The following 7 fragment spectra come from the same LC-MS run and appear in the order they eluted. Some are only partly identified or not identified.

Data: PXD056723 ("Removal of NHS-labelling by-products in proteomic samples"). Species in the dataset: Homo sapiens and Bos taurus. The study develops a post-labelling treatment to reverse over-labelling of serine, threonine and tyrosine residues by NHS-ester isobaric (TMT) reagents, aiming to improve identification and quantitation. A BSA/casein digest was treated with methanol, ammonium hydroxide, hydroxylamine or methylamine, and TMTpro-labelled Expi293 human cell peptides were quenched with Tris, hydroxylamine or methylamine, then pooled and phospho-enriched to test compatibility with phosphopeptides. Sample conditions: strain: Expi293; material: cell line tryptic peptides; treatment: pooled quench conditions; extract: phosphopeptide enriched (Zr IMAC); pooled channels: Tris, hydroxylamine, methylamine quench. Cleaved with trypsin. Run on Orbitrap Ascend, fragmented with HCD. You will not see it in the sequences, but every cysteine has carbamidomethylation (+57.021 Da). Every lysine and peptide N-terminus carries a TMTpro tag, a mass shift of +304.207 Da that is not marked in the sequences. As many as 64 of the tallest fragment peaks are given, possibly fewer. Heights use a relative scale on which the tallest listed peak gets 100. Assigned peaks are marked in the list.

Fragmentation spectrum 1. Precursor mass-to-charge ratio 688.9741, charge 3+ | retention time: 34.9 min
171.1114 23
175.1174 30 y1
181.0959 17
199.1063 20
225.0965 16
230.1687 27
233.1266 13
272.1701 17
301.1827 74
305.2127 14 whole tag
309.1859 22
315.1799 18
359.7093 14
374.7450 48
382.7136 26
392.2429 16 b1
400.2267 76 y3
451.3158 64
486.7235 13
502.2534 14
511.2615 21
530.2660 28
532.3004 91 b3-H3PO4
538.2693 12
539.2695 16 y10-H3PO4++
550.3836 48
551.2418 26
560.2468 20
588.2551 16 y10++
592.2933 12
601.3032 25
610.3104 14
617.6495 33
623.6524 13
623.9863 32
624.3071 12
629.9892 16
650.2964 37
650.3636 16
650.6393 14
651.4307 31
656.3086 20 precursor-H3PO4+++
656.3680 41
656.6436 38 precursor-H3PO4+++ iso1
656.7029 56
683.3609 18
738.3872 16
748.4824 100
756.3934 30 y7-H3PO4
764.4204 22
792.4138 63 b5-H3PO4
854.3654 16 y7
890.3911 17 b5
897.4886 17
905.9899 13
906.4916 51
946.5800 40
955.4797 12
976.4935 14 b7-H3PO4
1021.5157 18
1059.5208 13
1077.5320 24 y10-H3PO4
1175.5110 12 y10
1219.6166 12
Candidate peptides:
1) SAS(+79.97)PYPSHSLSS(+79.97)PQR 65%
2) SAS(+79.97)PYPSHSLS(+79.97)SPQR 15%
3) SAS(+79.97)PYPSHS(+79.97)LSSPQR 15%
The doubt is over which residue is modified.
Measured neutral mass: 2063.900 Da

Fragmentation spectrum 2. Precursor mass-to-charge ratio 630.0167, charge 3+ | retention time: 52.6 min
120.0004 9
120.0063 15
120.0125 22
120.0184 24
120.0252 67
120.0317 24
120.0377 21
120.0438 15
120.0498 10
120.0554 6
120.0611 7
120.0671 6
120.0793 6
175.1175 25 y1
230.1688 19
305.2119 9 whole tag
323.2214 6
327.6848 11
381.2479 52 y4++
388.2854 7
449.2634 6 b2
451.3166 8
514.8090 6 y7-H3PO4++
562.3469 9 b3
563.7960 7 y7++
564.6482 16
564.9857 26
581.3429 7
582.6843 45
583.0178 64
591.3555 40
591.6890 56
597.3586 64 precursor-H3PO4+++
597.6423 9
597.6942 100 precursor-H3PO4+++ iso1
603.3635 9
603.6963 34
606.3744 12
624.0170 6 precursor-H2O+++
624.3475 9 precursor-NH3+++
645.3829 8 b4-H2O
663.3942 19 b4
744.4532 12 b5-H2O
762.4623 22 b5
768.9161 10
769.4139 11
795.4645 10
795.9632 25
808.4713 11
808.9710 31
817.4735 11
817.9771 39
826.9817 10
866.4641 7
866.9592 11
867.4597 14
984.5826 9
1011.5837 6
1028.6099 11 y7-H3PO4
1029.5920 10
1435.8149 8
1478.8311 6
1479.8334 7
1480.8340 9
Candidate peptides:
1) SGLTVPTS(+79.97)PKGR 85%
2) SGLTVPT(+79.97)SPKGR 15%
The doubt is over which residue is modified.
Calculated mass: 1887.0476 Da; Cleavages seen: 6 of 11; Measured neutral mass: 1887.028 Da

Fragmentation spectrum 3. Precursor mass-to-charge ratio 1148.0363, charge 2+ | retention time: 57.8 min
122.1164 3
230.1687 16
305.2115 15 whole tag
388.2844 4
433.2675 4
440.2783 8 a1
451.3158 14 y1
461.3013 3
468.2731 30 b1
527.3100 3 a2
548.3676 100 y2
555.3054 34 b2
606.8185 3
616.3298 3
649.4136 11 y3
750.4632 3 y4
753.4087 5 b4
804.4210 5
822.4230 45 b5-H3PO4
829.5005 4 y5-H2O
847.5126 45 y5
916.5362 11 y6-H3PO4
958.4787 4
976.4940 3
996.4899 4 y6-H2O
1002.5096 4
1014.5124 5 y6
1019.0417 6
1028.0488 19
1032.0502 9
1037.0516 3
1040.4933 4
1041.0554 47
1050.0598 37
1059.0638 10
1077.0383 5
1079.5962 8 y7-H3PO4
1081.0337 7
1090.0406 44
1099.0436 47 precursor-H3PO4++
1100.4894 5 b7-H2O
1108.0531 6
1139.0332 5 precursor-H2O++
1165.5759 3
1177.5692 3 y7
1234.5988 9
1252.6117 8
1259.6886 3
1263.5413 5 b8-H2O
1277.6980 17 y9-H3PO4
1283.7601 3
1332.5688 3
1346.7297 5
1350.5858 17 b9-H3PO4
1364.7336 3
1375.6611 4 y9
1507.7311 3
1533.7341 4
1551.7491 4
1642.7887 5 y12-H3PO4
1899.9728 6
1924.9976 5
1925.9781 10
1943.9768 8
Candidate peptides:
1) YSPTS(+79.97)PTYS(+79.97)PTTPK 95%
Calculated mass: 2294.0770 Da; Cleavages seen: 11 of 13; Measured neutral mass: 2294.058 Da

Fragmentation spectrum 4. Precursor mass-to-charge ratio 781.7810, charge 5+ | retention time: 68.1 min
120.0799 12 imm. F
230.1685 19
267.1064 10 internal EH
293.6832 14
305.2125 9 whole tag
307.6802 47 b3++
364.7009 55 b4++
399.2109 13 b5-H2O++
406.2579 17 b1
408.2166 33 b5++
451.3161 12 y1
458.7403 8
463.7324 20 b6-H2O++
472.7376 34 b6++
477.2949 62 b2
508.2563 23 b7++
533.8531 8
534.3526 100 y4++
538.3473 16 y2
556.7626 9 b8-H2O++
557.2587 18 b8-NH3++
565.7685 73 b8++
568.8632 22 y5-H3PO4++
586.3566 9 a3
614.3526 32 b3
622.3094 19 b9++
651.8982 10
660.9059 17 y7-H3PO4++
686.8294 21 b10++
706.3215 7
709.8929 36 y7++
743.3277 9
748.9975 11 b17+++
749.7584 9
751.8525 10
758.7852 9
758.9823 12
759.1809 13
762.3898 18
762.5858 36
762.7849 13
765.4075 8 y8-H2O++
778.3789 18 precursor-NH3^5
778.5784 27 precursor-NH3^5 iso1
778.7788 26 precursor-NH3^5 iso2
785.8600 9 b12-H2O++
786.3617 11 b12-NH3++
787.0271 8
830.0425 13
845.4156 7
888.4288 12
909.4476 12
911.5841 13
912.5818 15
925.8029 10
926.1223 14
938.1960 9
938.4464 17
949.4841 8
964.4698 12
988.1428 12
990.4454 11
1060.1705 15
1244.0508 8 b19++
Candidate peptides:
1) TAHNSEADLEESFNEHELEPSS(+79.97)PKSK 95%
Calculated mass: 3903.8986 Da; Cleavages seen: 15 of 25; Measured neutral mass: 3903.869 Da

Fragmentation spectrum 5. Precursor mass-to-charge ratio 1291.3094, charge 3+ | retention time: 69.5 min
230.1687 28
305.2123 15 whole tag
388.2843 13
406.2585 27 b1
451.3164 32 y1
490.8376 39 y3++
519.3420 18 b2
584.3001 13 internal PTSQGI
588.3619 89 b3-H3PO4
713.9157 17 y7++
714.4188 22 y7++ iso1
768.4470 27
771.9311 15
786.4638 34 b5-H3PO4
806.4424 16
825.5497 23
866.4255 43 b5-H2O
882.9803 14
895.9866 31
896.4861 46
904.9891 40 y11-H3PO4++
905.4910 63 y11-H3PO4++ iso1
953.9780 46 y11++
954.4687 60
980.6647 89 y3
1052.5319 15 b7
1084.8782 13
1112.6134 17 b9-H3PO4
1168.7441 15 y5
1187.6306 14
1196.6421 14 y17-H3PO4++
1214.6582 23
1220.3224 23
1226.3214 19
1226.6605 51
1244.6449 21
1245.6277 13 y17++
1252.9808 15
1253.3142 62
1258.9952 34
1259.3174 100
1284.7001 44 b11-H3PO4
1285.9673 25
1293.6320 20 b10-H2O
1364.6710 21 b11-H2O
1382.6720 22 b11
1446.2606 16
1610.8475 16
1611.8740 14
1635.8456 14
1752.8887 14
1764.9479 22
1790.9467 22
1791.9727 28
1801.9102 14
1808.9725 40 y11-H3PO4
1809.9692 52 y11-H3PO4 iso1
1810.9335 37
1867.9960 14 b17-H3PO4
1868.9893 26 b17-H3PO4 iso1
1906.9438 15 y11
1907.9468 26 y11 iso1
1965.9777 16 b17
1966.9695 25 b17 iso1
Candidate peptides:
1) TLS(+79.97)PTPASATAPTSQGIPTS(+79.97)DEESTPKK 75%
2) TLS(+79.97)PTPASATAPTSQGIPT(+79.97)SDEESTPKK 10%
The doubt is over which residue is modified.
Measured neutral mass: 3870.906 Da

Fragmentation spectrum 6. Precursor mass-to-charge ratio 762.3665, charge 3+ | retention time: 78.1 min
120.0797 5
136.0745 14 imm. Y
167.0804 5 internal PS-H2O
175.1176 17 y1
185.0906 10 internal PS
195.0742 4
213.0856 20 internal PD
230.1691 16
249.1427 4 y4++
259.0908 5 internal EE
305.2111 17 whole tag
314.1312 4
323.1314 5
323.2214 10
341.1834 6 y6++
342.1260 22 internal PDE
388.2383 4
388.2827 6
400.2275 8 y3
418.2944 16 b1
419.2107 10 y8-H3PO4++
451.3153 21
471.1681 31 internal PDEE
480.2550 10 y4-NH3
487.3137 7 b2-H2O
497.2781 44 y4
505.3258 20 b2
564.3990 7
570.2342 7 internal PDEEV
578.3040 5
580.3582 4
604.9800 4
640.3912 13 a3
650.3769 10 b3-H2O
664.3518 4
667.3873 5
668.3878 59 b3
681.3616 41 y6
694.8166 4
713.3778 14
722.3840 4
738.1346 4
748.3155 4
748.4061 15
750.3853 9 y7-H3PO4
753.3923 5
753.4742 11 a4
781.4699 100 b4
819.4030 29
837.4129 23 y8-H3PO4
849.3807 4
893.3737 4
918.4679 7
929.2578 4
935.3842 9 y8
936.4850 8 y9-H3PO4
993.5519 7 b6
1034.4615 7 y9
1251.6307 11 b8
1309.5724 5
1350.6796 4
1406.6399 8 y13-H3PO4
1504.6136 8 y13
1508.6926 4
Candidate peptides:
1) ISYIPDEEVSS(+79.97)PSPPQR 98%
Calculated mass: 2284.0949 Da; Cleavages seen: 11 of 16; Measured neutral mass: 2284.078 Da

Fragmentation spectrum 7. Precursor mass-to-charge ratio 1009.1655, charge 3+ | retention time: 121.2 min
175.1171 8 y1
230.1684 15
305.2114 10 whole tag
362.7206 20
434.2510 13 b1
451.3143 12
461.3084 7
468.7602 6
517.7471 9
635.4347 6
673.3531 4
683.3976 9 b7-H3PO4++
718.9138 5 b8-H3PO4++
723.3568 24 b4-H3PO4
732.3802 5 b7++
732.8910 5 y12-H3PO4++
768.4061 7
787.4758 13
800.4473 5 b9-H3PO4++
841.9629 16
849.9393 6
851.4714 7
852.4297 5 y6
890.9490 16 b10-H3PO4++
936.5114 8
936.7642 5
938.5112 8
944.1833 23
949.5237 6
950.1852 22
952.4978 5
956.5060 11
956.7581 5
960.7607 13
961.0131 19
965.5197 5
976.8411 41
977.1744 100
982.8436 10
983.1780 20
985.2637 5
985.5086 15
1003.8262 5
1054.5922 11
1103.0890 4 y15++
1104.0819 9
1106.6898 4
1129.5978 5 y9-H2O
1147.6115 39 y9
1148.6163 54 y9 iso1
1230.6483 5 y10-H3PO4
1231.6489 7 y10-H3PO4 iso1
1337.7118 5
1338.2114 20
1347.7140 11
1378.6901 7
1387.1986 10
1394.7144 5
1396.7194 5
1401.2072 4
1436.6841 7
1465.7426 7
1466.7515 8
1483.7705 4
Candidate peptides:
1) EYGS(+79.97)PLKAYT(+79.97)PVVVTQWYR 90%
Calculated mass: 3024.5049 Da; Cleavages seen: 6 of 18; Measured neutral mass: 3024.475 Da